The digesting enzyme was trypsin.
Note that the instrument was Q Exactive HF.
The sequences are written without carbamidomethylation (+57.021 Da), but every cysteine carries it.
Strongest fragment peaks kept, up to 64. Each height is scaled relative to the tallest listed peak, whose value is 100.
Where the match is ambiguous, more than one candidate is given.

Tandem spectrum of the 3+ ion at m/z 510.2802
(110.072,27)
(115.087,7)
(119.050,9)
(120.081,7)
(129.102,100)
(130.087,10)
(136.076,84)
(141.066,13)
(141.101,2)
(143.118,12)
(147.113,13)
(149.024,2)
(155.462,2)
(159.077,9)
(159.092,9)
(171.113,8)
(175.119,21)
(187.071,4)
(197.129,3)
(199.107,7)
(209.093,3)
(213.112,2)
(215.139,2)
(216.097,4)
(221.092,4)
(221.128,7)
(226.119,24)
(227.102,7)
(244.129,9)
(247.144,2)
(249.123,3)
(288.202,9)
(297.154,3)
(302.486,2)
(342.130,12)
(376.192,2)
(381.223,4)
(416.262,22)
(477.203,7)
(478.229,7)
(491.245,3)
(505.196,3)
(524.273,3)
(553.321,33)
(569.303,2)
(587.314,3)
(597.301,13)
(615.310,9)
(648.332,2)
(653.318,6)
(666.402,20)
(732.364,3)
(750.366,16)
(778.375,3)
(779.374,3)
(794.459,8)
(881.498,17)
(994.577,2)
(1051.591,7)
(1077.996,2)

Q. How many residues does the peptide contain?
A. 13 residues long.

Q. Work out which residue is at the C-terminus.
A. That is arginine (R).

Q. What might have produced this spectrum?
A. ADKYGLSQLHQLR
Certainty: secure
Could also be: none close

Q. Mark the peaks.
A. [(136.076, "Y immonium"), (553.321, "y4"), (110.072, "H immonium"), (416.262, "y3"), (175.119, "y1"), (666.402, "y5"), (881.498, "y7"), (143.118, "int. GL-28"), (159.077, "a2"), (288.202, "y2"), (244.129, "int. DK"), (171.113, "int. GL"), (794.459, "y6"), (478.229, "b4"), (1051.591, "y9"), (216.097, "int. SQ"), (187.071, "b2"), (221.092, "int. YG"), (297.154, "b3-18"), (994.577, "y8"), (648.332, "b6")]
Another precursor seems to contribute: EIRESYPEDYVK, 3+, precursor 509.91. Ions: y1 147.113, y4 524.273, b5 615.310, y6 750.366, b6 778.375